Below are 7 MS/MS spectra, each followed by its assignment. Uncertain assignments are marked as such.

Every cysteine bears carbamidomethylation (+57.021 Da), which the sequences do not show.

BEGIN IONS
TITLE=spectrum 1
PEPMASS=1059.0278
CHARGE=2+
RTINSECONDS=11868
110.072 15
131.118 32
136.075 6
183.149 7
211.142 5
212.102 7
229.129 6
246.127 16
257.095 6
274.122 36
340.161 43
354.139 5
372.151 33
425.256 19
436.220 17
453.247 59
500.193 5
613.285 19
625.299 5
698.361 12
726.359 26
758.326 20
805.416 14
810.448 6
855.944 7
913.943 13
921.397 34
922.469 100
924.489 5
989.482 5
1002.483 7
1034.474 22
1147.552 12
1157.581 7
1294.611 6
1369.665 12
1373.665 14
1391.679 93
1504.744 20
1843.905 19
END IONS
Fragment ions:
110.072,Imm-H
136.075,Imm-Y
183.149,internal LP-CO
211.142,internal LP
212.102,internal PGG
246.127,a2
274.122,b2
340.161,internal PGGQ
354.139,y3-H2O
372.151,y3
453.247,internal PGGQL
613.285,b6
698.361,a7
726.359,b7
758.326,y7
805.416,b8-H2O
913.943,y17-NH3++
921.397,y8
922.469,y17++
1002.483,y18++
1034.474,y9
1147.552,y10
1294.611,y11
1373.665,y12-H2O
1391.679,y12
1504.744,y13
1843.905,y17
Best match: LCPGGQLPFLLYGTEVHTD - almost certain, 99%
PTMs: only the fixed ones
Chemical formula: C96H145N23O29S
Precursor mass error: +5.3 ppm
Matched intensity: 83%
Stretches of unproven order: P3-Q6, G13-V16, H17-D19

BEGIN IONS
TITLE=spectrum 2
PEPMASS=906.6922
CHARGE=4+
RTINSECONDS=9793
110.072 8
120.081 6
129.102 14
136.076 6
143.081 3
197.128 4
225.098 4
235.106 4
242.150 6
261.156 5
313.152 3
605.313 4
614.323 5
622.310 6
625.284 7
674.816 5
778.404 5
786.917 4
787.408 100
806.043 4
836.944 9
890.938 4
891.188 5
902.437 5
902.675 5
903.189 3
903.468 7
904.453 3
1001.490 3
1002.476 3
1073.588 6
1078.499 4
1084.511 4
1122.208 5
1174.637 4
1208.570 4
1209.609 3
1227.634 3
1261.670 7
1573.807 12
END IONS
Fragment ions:
110.072,Imm-H
120.081,Imm-F
136.076,Imm-Y
225.098,b2
261.156,y2
605.313,y10++
622.310,b5
625.284,b11++
674.816,b12++
902.437,precursor-NH3++++
1001.490,y26+++
1209.609,y10
Best match: HSLFHPEDTGQVFQVSHSFPHPLYDM[Oxidation]SLLKN - about even, 60%

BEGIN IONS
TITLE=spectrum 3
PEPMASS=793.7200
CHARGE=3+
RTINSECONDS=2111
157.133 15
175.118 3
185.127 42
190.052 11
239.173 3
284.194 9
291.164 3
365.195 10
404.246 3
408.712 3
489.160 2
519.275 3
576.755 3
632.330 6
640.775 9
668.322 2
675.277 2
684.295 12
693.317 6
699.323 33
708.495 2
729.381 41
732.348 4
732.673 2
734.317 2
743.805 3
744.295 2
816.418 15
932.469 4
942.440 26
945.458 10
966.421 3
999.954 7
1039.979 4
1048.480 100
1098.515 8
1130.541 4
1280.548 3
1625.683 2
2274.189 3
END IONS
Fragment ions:
157.133,a2
175.118,y1
185.127,b2
284.194,b3
365.195,y7++
408.712,y8++
632.330,y6
699.323,y21+++
729.381,y7
732.348,y22+++
816.418,y8
942.440,y19++
945.458,y9
999.954,y20++
1048.480,y21++
1130.541,y12
Best match: ALVPN[Deamidated]GRQPEGEGGAESPGAESLR - highly likely, 90%
PTMs: deamidation on N5
Chemical formula: C98H159N31O38
Precursor mass error: -3.4 ppm
Matched intensity: 77%
Stretches of unproven order: A1-L2, G6-E12, G13-A15, G19-L23

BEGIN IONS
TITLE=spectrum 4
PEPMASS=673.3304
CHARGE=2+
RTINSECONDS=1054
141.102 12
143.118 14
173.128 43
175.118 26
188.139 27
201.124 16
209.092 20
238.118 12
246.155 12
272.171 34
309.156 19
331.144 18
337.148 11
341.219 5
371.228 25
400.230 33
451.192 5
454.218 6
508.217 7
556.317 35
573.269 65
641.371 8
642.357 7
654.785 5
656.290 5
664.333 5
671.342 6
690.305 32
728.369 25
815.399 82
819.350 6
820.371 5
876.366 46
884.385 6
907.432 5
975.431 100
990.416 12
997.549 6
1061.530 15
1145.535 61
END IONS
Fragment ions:
143.118,Imm-K(ac)
173.128,a2
175.118,y1
201.124,b2
272.171,y2
331.144,internal K[Acetyl]C
371.228,b3
400.230,y4
556.317,y6
573.269,y11++
671.342,y7
728.369,y8
815.399,y9
975.431,y10
1145.535,y11
Best match: TVK[Acetyl]CSGDGVGAPR - highly likely, 95%
PTMs: acetylation on K3
Chemical formula: C54H92N18O20S
Precursor mass error: +0.5 ppm
Matched intensity: 66%
Stretches of unproven order: T1-V2, G8-V9, G10-A11
Probably co-isolated: QPGANGEGEEEAR [z=2] - y2 246.155, y6 690.305, y7 819.350, y8 876.366, y9 990.416

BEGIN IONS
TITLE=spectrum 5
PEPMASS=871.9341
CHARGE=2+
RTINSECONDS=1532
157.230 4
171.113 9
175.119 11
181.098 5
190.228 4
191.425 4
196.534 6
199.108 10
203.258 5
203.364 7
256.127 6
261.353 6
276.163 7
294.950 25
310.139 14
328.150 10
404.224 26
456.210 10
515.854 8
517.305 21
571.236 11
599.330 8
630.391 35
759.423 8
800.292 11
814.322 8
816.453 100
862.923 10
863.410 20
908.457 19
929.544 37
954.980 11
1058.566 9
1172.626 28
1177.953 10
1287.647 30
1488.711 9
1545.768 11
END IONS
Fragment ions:
171.113,a2
175.119,y1
181.098,b2-H2O
199.108,b2
276.163,y2
310.139,b3-H2O
328.150,b3
404.224,y3
456.210,b4
517.305,y4
571.236,b5
630.391,y5
759.423,y6
814.322,b7
816.453,y7
862.923,precursor-H2O++
863.410,precursor-NH3++
929.544,y8
1058.566,y9
1172.626,y10
1287.647,y11
Best match: PTEQDNEIGELLQTR - almost certain, 99%
PTMs: none
Chemical formula: C72H119N21O29
Precursor mass error: +3.1 ppm
Matched intensity: 73%
Stretches of unproven order: P1-T2

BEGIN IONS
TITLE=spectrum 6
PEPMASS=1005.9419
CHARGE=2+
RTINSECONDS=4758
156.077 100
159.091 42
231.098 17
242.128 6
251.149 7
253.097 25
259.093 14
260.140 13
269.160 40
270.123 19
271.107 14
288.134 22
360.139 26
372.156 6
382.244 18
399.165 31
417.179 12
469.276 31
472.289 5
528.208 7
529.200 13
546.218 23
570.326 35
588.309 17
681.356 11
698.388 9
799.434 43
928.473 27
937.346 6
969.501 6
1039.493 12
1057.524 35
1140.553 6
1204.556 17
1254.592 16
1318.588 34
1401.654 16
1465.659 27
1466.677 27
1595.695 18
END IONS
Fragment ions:
156.077,y1
159.091,Imm-W
231.098,internal TE
251.149,y2-H2O
259.093,internal EE
260.140,a2
269.160,y2
270.123,b2-H2O
288.134,b2
360.139,internal TEE
382.244,y3
399.165,b3-H2O
417.179,b3
469.276,y4
528.208,b4-H2O
546.218,b4
570.326,y5
681.356,y6-NH3
698.388,y6
799.434,y7
928.473,y8
937.346,b7-NH3
1039.493,y9-H2O
1057.524,y9
1140.553,y10-CH4SO
1204.556,y10
1254.592,y11-CH4SO
1318.588,y11
1465.659,y12
Best match: WTEEFNM[Oxidation]EETQTSLLH - almost certain, 99%
PTMs: oxidation on M7
Chemical formula: C87H127N21O32S
Precursor mass error: +0.8 ppm
Matched intensity: 82%
Stretches of unproven order: W1-T2

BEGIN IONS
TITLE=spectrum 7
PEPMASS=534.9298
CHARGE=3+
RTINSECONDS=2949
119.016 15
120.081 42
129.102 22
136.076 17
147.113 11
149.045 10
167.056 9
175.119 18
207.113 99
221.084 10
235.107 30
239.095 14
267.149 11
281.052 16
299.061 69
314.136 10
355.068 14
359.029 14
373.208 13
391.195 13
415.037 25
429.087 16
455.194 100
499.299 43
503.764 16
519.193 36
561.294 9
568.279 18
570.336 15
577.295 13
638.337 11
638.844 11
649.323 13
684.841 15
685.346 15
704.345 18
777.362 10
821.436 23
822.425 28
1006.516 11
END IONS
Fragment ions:
120.081,Imm-F
175.119,y1
207.113,a2
235.107,b2
499.299,y5
503.764,y12++
570.336,y6
577.295,y13++
649.323,y15++
684.841,y16++
685.346,y16++ 13C
821.436,y9
1006.516,y12
Best match: SFAGSFGGAGGHAPGVAR - highly likely, 90%
PTMs: none
Chemical formula: C70H103N23O21
Precursor mass error: -1.4 ppm
Matched intensity: 39%
Stretches of unproven order: S1-F2, G4-S5, G7-A9, G10-H12, P14-A17

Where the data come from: Species: Homo sapiens. MS/MS fragmentation: HCD.